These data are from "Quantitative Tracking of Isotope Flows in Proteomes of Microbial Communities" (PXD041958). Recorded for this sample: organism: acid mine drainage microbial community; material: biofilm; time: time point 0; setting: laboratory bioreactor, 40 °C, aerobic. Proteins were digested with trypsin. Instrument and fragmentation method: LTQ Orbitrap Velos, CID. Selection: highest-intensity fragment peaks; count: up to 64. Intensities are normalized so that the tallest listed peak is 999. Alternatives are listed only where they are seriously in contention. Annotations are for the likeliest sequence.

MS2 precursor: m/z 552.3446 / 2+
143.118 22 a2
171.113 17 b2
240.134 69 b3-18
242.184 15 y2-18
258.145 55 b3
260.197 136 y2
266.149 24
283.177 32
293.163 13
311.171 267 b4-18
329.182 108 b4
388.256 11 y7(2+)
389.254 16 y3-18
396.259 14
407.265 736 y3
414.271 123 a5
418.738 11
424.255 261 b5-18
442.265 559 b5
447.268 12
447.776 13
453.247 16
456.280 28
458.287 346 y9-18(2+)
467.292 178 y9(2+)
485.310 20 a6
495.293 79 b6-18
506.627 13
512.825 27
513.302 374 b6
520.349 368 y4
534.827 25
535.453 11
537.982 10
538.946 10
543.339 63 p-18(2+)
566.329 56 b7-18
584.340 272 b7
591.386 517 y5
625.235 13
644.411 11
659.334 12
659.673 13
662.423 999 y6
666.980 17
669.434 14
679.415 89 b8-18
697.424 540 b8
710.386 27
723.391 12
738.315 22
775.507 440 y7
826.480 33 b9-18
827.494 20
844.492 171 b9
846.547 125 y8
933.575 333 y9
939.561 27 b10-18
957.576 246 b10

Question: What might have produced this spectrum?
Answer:
- GLSAIAALFLK - near certain, 99%

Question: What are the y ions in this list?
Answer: y2, y3, y4, y5, y6, y7, y8 and y9.

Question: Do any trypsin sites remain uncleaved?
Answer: It has none.

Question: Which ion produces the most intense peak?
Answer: Ion: y6. m/z: 662.423. Corresponds to the last 6 residues (AALFLK), charge 1+.

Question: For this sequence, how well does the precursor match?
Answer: m/z calculated: 552.3448. Resulting error: -0.3 ppm.